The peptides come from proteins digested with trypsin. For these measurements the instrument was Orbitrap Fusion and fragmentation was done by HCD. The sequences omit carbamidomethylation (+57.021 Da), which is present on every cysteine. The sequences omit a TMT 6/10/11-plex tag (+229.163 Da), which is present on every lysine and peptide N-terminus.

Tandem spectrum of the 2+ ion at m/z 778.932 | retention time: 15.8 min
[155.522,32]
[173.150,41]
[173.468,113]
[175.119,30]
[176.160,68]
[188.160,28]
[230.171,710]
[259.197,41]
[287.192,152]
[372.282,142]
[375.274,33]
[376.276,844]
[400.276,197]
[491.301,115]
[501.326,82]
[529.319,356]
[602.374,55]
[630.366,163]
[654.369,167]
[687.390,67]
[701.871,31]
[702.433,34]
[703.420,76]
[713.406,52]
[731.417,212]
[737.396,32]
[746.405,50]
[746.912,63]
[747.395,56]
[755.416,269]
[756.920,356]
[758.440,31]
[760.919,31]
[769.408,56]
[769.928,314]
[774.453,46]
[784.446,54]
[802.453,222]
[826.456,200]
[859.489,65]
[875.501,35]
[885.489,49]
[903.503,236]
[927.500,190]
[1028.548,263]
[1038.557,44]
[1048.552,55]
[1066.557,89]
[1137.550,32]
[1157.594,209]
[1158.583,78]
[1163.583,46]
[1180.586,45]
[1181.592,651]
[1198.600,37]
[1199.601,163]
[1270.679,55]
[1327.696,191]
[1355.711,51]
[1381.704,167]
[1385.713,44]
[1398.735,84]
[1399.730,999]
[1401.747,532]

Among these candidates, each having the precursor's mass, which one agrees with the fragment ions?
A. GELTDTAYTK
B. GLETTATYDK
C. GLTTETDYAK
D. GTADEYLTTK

Pick B, GLETTATYDK. The matched b and y ions number 8 for A, 18 for B, 10 for C and 4 for D.

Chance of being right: 99%
Marked peaks: 230.171 (whole tag) | 259.197 (a1) | 287.192 (b1) | 372.282 (a2) | 376.276 (y1) | 400.276 (b2) | 491.301 (y2) | 501.326 (a3) | 529.319 (b3) | 602.374 (a4) | 630.366 (b4) | 654.369 (y3) | 703.420 (a5) | 713.406 (b5-H2O) | 731.417 (b5) | 737.396 (y4-H2O) | 755.416 (y4) | 769.928 (precursor-H2O 2+) | 774.453 (a6) | 784.446 (b6-H2O) | 802.453 (b6) | 826.456 (y5) | 875.501 (a7) | 885.489 (b7-H2O) | 903.503 (b7) | 927.500 (y6) | 1028.548 (y7) | 1048.552 (b8-H2O) | 1066.557 (b8) | 1157.594 (y8) | 1163.583 (b9-H2O) | 1181.592 (b9) | 1270.679 (y9)